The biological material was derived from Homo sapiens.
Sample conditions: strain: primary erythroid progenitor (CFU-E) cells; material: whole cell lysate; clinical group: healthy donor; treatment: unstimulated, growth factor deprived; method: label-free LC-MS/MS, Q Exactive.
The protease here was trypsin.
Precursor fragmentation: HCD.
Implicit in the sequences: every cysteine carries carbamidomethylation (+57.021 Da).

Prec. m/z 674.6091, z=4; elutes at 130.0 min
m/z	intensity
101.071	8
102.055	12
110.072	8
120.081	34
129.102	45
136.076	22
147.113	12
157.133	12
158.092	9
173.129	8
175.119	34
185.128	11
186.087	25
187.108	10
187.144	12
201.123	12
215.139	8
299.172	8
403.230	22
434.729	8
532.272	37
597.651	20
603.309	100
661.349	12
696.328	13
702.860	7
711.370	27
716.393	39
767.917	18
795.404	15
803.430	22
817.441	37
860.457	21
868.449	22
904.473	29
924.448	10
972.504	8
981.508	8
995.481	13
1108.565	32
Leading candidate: KGGPSPGDVEAIKNAIANASTLAEVER via the M+1 peak (very likely)
Calculated monoisotopic mass: 2693.3984 Da; Neutral mass: 2694.407 Da (M+1 peak); Order not shown by the fragments: K1-D8, K13-A15, V25-E26
Assignments:
101.071	8	?
102.055	12	imm. E
110.072	8	?
120.081	34	?
129.102	45	?
136.076	22	?
147.113	12	?
157.133	12	int. AI-CO
158.092	9	y1-NH3
173.129	8	?
175.119	34	y1
185.128	11	int. AI
186.087	25	int. NA
187.108	10	?
187.144	12	int. TL-CO
201.123	12	?
215.139	8	int. TL
299.172	8	int. NAI
403.230	22	y3
434.729	8	?
532.272	37	y4
597.651	20	b19^3+
603.309	100	y5
661.349	12	?
696.328	13	b8
702.860	7	b15-NH3^2+
711.370	27	b15^2+
716.393	39	y6
767.917	18	b16^2+
795.404	15	b9
803.430	22	b17^2+
817.441	37	y7
860.457	21	b18^2+
868.449	22	?
904.473	29	y8
924.448	10	b10
972.504	8	?
981.508	8	b21-NH3^2+
995.481	13	b11
1108.565	32	b12